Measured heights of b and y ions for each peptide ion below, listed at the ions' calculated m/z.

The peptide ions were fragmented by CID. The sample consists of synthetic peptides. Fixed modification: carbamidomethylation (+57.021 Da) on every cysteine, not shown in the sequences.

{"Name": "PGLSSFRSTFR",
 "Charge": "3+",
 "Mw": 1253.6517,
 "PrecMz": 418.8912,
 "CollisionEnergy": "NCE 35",
 "mass": [155.081, 175.119, 212.121, 268.166, 322.187, 333.688, 355.198, 373.203, 407.222, 423.235, 442.230, 450.738, 494.254, 510.267, 550.796, 579.307, 589.298, 666.368, 813.437, 832.431, 933.479],
 "RelativeIntensity": [5, 3, 1, 2, 1, 1, 1, 1, 4, 1, 1, 4, 15, 2, 33, 100, 1, 1, 1, 1, 1],
 "assignment": ["b2+", "y1+", "y3++", "b3+", "y2+", "y5++", "b4+", "b7++", "y6++", "y3+", "b5+", "y7++", "y8++", "y4+", "y9++", "y10++", "b6+", "y5+", "y6+", "b8+", "b9+"]}

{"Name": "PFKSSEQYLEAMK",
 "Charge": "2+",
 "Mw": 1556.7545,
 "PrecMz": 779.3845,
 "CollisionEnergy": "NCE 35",
 "mass": [245.128, 278.153, 349.190, 373.223, 460.255, 478.233, 484.230, 506.244, 540.772, 547.287, 549.760, 591.317, 593.276, 605.293, 640.812, 657.324, 676.330, 706.332, 730.858, 754.380, 804.389, 882.439, 967.452, 1011.482, 1080.536, 1098.514, 1185.546, 1209.579, 1280.616, 1313.641, 1411.656, 1460.709],
 "RelativeIntensity": [6, 5, 13, 17, 12, 11, 1, 1, 2, 4, 1, 10, 1, 3, 9, 97, 16, 9, 35, 18, 10, 21, 9, 16, 14, 41, 100, 19, 11, 20, 11, 2],
 "assignment": ["b2+", "y2+", "y3+", "b3+", "b4+", "y4+", "b8++", "y8++", "b9++", "b5+", "y9++", "y5+", "y10++", "b10++", "b11++", "y11++", "b6+", "b12++", "y12++", "y6+", "b7+", "y7+", "b8+", "y8+", "b9+", "y9+", "y10+", "b10+", "b11+", "y11+", "b12+", "y12+"]}

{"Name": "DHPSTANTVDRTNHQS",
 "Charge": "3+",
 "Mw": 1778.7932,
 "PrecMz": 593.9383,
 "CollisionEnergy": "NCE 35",
 "mass": [186.087, 219.093, 234.108, 243.109, 253.093, 269.616, 293.633, 305.135, 350.146, 371.683, 412.680, 429.197, 437.178, 462.215, 478.731, 485.210, 529.255, 538.226, 586.258, 586.276, 609.263, 648.302, 672.319, 705.324, 715.835, 723.306, 742.359, 764.361, 773.853, 824.353, 837.883, 857.386, 923.422, 956.454, 1038.449, 1057.502, 1171.545, 1242.582, 1295.597, 1343.630, 1409.640],
 "RelativeIntensity": [1, 1, 1, 1, 21, 1, 1, 1, 1, 2, 1, 1, 1, 1, 1, 1, 3, 1, 1, 1, 1, 2, 3, 2, 4, 1, 2, 100, 10, 1, 1, 1, 1, 1, 1, 1, 1, 1, 1, 1, 1],
 "assignment": ["y3++", "b4++", "y2+", "y4++", "b2+", "b5++", "y5++", "b6++", "b3+", "y6++", "b8++", "y7++", "b4+", "b9++", "y8++", "y4+", "y9++", "b5+", "y5+", "y10++", "b6+", "b12++", "y12++", "b13++", "y13++", "b7+", "y6+", "y14++", "b14++", "b8+", "b15++", "y7+", "b9+", "y8+", "b10+", "y9+", "y10+", "y11+", "b12+", "y12+", "b13+"]}

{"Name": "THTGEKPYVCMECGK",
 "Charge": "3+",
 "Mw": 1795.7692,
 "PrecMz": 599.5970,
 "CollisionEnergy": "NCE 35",
 "mass": [182.586, 199.095, 204.134, 239.114, 247.107, 263.616, 340.162, 364.165, 392.643, 397.183, 442.177, 457.722, 493.208, 507.256, 526.226, 572.235, 587.271, 624.248, 636.283, 652.792, 654.321, 717.313, 729.315, 751.373, 779.839, 784.279, 797.328, 825.839, 848.368, 883.347, 914.437, 1013.505, 1046.410, 1143.463, 1173.536, 1271.558],
 "RelativeIntensity": [1, 1, 1, 20, 1, 1, 4, 4, 1, 1, 1, 2, 3, 3, 2, 11, 20, 3, 6, 1, 1, 2, 46, 1, 100, 9, 1, 2, 1, 4, 1, 1, 1, 6, 1, 1],
 "assignment": ["y3++", "b4++", "y2+", "b2+", "y4++", "b5++", "b3+", "y3+", "y6++", "b4+", "y7++", "b8++", "y4+", "b9++", "b5+", "y9++", "b10++", "y5+", "y10++", "b11++", "b6+", "b12++", "y12++", "b7+", "y13++", "y6+", "b13++", "b14++", "y14++", "y7+", "b8+", "b9+", "y8+", "y9+", "b10+", "y10+"]}

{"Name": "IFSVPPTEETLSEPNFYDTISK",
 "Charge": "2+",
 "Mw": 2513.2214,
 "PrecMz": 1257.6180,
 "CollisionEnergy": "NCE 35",
 "mass": [348.192, 447.260, 448.277, 544.313, 563.304, 641.366, 707.348, 726.367, 742.413, 757.872, 822.394, 871.456, 873.435, 937.439, 985.965, 987.478, 1000.499, 1084.026, 1084.531, 1101.546, 1213.573, 1214.630, 1300.606, 1301.662, 1413.690, 1430.705, 1514.737, 1527.758, 1641.801, 1643.780, 1772.823, 1788.869, 1873.870, 1951.932, 1970.923],
 "RelativeIntensity": [1, 1, 4, 1, 3, 1, 1, 5, 1, 1, 1, 3, 2, 1, 4, 2, 2, 4, 100, 3, 19, 12, 33, 18, 19, 10, 10, 1, 1, 9, 3, 3, 1, 2, 9],
 "assignment": ["b3+", "b4+", "y4+", "b5+", "y5+", "b6+", "y12++", "y6+", "b7+", "y13++", "y14++", "b8+", "y7+", "y16++", "y17++", "y8+", "b9+", "y19++", "y9+", "b10+", "y10+", "b11+", "y11+", "b12+", "y12+", "b13+", "y13+", "b14+", "b15+", "y14+", "y15+", "b16+", "y16+", "b17+", "y17+"]}

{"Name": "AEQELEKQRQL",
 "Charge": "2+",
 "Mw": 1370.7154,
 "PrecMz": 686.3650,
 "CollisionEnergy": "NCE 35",
 "mass": [201.087, 260.160, 329.146, 336.711, 401.233, 416.262, 458.188, 522.296, 544.320, 556.788, 571.272, 586.325, 620.818, 650.846, 672.415, 700.315, 801.458, 828.410, 914.542, 956.468, 1043.584, 1112.569, 1171.643],
 "RelativeIntensity": [5, 3, 14, 1, 2, 53, 33, 7, 98, 52, 19, 76, 100, 20, 94, 20, 95, 6, 61, 21, 30, 17, 8],
 "assignment": ["b2+", "y2+", "b3+", "y5++", "y6++", "y3+", "b4+", "y8++", "y4+", "b9++", "b5+", "y9++", "b10++", "y10++", "y5+", "b6+", "y6+", "b7+", "y7+", "b8+", "y8+", "b9+", "y9+"]}

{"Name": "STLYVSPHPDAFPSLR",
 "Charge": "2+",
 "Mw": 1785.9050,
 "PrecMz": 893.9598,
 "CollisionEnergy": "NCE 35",
 "mass": [288.203, 302.171, 375.235, 443.227, 451.740, 465.234, 472.288, 520.270, 549.267, 564.303, 568.796, 612.312, 619.356, 651.335, 658.320, 661.846, 690.393, 706.846, 743.378, 748.388, 750.362, 799.920, 805.420, 850.444, 885.446, 902.473, 982.499, 1039.532, 1097.526, 1136.585, 1168.563, 1223.617, 1315.632, 1322.685, 1412.684, 1485.749, 1499.717, 1598.833, 1612.801],
 "RelativeIntensity": [1, 2, 1, 1, 2, 8, 18, 11, 1, 4, 11, 7, 9, 5, 1, 13, 45, 1, 24, 2, 1, 18, 12, 9, 33, 51, 2, 11, 16, 100, 7, 75, 16, 17, 1, 3, 1, 1, 4],
 "assignment": ["y2+", "b3+", "y3+", "b8++", "y8++", "b4+", "y4+", "y9++", "b10++", "b5+", "y10++", "y11++", "y5+", "b6+", "b12++", "y12++", "y6+", "b13++", "y13++", "b7+", "b14++", "y14++", "y7+", "y15++", "b8+", "y8+", "b9+", "y9+", "b10+", "y10+", "b11+", "y11+", "b12+", "y12+", "b13+", "y13+", "b14+", "y14+", "b15+"]}

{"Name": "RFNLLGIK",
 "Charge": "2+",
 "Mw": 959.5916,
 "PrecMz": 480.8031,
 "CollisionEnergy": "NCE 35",
 "mass": [147.113, 260.197, 266.156, 272.197, 304.177, 317.218, 322.698, 329.218, 351.208, 407.750, 418.220, 430.302, 531.304, 543.386, 644.388, 657.429, 701.409, 804.498, 814.493],
 "RelativeIntensity": [17, 8, 1, 1, 1, 23, 3, 1, 4, 1, 4, 9, 20, 2, 43, 3, 92, 7, 100],
 "assignment": ["y1+", "y2+", "b4++", "y5++", "b2+", "y3+", "b5++", "y6++", "b6++", "b7++", "b3+", "y4+", "b4+", "y5+", "b5+", "y6+", "b6+", "y7+", "b7+"]}

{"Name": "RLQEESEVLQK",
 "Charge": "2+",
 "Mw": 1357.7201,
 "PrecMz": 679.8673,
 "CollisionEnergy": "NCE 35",
 "mass": [270.192, 275.171, 352.203, 372.188, 388.255, 398.251, 436.709, 481.245, 486.243, 487.324, 527.294, 542.785, 545.275, 606.815, 616.366, 656.336, 703.398, 743.368, 832.441, 872.411, 961.484, 971.479, 1084.563, 1089.542, 1202.626, 1212.622],
 "RelativeIntensity": [1, 10, 1, 1, 21, 5, 5, 1, 14, 30, 17, 5, 1, 2, 26, 22, 10, 6, 8, 79, 2, 100, 100, 1, 3, 60],
 "assignment": ["b2+", "y2+", "y6++", "b6++", "y3+", "b3+", "b7++", "y8++", "b8++", "y4+", "b4+", "b9++", "y9++", "b10++", "y5+", "b5+", "y6+", "b6+", "y7+", "b7+", "y8+", "b8+", "b9+", "y9+", "y10+", "b10+"]}

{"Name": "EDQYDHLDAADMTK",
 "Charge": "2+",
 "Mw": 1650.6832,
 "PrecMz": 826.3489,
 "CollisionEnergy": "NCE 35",
 "mass": [245.077, 248.160, 373.135, 376.168, 379.201, 451.188, 494.228, 501.240, 536.199, 544.220, 558.753, 565.265, 636.302, 637.252, 640.285, 651.226, 702.772, 704.314, 751.329, 753.296, 761.828, 788.285, 864.413, 901.369, 1001.472, 1016.396, 1087.433, 1116.499, 1158.470, 1273.497, 1279.562, 1404.537, 1407.621, 1505.585, 1522.648],
 "RelativeIntensity": [1, 11, 12, 1, 55, 1, 29, 19, 6, 2, 7, 27, 94, 34, 24, 11, 3, 56, 91, 22, 28, 32, 69, 48, 100, 60, 21, 73, 31, 64, 31, 23, 1, 19, 1],
 "assignment": ["b2+", "y2+", "b3+", "y7++", "y3+", "b7++", "y4+", "y9++", "b4+", "b9++", "y10++", "y5+", "y6+", "b11++", "y11++", "b5+", "b12++", "y12++", "y7+", "b13++", "y13++", "b6+", "y8+", "b7+", "y9+", "b8+", "b9+", "y10+", "b10+", "b11+", "y11+", "b12+", "y12+", "b13+", "y13+"]}

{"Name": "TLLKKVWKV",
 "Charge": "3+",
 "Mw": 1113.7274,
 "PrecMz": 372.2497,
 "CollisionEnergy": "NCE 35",
 "mass": [118.086, 215.139, 246.181, 266.168, 292.710, 328.223, 330.216, 342.244, 394.263, 432.261, 435.284, 450.805, 456.318, 499.331, 507.347, 531.329, 584.413, 659.424, 683.481, 787.519, 869.561],
 "RelativeIntensity": [1, 15, 1, 6, 1, 2, 2, 2, 7, 6, 1, 100, 1, 13, 16, 4, 2, 4, 1, 1, 1],
 "assignment": ["y1+", "b2+", "y2+", "y4++", "b5++", "b3+", "y5++", "b6++", "y6++", "y3+", "b7++", "y7++", "b4+", "b8++", "y8++", "y4+", "b5+", "y5+", "b6+", "y6+", "b7+"]}

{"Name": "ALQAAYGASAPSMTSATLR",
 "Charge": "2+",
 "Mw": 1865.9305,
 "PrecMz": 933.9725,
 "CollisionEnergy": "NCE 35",
 "mass": [288.203, 313.187, 384.224, 389.251, 455.261, 460.288, 482.250, 547.320, 561.285, 618.325, 625.314, 648.367, 675.346, 742.364, 746.383, 779.408, 833.415, 841.912, 866.440, 898.454, 904.452, 963.493, 1001.505, 1034.530, 1088.537, 1121.562, 1192.599, 1219.578, 1249.620, 1320.625, 1407.657, 1412.684, 1478.694, 1483.721, 1554.758, 1579.742, 1682.817, 1692.826],
 "RelativeIntensity": [1, 1, 1, 2, 3, 1, 1, 4, 1, 8, 1, 4, 4, 1, 16, 2, 14, 2, 1, 1, 16, 100, 1, 28, 1, 29, 8, 1, 24, 2, 1, 9, 1, 2, 1, 1, 1, 1],
 "assignment": ["y2+", "b3+", "b4+", "y3+", "b5+", "y4+", "y9++", "y5+", "y11++", "b6+", "y13++", "y6+", "b7+", "y15++", "b8+", "y7+", "b9+", "y17++", "y8+", "y18++", "b10+", "y9+", "b11+", "y10+", "b12+", "y11+", "y12+", "b13+", "y13+", "b14+", "b15+", "y14+", "b16+", "y15+", "y16+", "b17+", "y17+", "b18+"]}